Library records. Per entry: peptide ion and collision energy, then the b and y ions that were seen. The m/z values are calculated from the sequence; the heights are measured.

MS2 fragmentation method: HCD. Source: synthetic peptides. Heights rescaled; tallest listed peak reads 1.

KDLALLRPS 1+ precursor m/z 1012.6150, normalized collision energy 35
203.103 [0.06] = y2
244.129 [0.06] = b2
357.213 [0.06] = b3
359.204 [0.05] = y3
428.250 [0.07] = b4
472.288 [0.04] = y4
541.334 [0.14] = b5
585.372 [0.02] = y5
654.419 [0.13] = b6
656.409 [0.03] = y6
769.493 [1.00] = y7
810.520 [0.28] = b7
884.520 [0.03] = y8
907.572 [0.03] = b8

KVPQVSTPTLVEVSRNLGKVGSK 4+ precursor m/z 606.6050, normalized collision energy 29
147.113 [0.14] = y1
227.145 [0.02] = b4(2+)
228.171 [0.14] = b2
234.145 [0.03] = y2
276.679 [0.03] = b5(2+)
291.166 [0.06] = y3
320.195 [0.06] = b6(2+)
325.223 [0.02] = b3
390.235 [0.06] = y4
419.245 [0.06] = b8(2+)
453.282 [0.18] = b4
458.268 [0.18] = y13(3+)
469.769 [0.06] = b9(2+)
479.793 [0.02] = y9(2+)
495.963 [0.05] = y14(3+)
523.309 [0.12] = y10(2+)
526.311 [0.05] = b10(2+)
541.314 [0.03] = b15(3+)
552.350 [0.12] = b5
561.997 [1.00] = y16(3+)
572.844 [0.34] = y11(2+)
575.351 [0.06] = y6
595.679 [0.06] = y17(3+)
637.365 [1.00] = y12(2+)
639.382 [0.08] = b6
640.366 [0.05] = b12(2+)
686.899 [1.00] = y13(2+)
732.750 [0.31] = y21(3+)
733.417 [0.14] = b14(2+)
740.430 [0.34] = b7
743.441 [0.43] = y14(2+)
793.965 [0.38] = y15(2+)
842.491 [0.92] = y16(2+)
893.015 [0.12] = y17(2+)
936.531 [0.11] = y18(2+)
938.531 [0.12] = b9
986.065 [0.08] = y19(2+)
1051.615 [0.11] = b10
1273.722 [0.02] = y12

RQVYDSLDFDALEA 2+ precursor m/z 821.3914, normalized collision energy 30
219.098 [0.09] = y2
285.167 [0.06] = b2
332.182 [0.09] = y3
384.235 [0.23] = b3
431.725 [0.03] = b7(2+)
489.238 [0.30] = b8(2+)
547.299 [0.22] = b4
562.772 [0.10] = b9(2+)
620.286 [0.52] = b10(2+)
655.804 [0.20] = b11(2+)
662.326 [0.40] = b5
749.358 [0.25] = b6
862.442 [0.58] = b7
977.469 [1.00] = b8
1124.537 [0.13] = b9
1239.564 [0.86] = b10
1310.601 [0.75] = b11
1423.685 [0.23] = b12